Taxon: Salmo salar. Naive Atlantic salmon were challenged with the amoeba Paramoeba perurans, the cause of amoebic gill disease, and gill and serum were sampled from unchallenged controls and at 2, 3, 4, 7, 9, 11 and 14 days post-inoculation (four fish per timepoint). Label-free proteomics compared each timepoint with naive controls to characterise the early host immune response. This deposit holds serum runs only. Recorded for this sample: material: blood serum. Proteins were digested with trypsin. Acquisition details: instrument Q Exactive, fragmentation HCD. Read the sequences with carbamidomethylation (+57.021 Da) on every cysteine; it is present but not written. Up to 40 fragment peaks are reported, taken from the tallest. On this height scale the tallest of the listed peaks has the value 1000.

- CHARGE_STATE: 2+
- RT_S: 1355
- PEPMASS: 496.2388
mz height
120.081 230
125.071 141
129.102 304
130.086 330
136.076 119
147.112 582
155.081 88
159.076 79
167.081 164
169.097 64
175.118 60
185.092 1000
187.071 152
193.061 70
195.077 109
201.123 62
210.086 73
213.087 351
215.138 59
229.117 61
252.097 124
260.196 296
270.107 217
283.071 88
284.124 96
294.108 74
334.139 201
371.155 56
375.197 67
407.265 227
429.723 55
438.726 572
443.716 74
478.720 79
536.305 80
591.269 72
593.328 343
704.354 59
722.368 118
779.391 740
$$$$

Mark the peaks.
y1 +K: 147.112
y2 +L: 260.196
y3 +F: 407.265
y4 +E: 536.305
y5 +G: 593.328
y6 +E: 722.368
y7 +G: 779.391
y8^2 +P: 438.726
b2 +DP: 213.087
b3 +G: 270.107
y1-H2O: 129.102
y1-NH3: 130.086
y6-H2O: 704.354
y8-H2O^2: 429.723
b2-H2O: 195.077
b3-H2O: 252.097
a2: 185.092
internal-PG: 155.081
internal-GE-CO: 159.076
internal-GE: 187.071
internal-PGE: 284.124
internal-GEF: 334.139
imm. F: 120.081

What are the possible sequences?
DPGEGEFLK 99%

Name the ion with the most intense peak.
m/z 185.092 is labelled a2, which refers to the first 2 residues (DP), charge 1+, minus CO.

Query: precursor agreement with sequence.
The deviation from the calculated m/z of 496.2402 is -2.8 ppm.